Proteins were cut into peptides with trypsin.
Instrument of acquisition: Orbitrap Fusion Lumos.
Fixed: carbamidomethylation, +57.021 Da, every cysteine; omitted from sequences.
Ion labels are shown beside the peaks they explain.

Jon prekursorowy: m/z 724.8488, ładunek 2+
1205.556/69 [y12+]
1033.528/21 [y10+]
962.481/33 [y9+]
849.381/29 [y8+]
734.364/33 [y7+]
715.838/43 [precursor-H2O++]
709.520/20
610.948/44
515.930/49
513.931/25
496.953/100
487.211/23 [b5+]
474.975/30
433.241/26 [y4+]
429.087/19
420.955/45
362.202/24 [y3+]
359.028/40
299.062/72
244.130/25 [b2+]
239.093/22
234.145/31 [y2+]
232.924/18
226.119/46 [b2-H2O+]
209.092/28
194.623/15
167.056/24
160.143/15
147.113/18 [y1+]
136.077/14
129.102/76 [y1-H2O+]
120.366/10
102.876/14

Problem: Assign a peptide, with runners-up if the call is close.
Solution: DKGDALDETAAQSK
Chance of being right: 0.99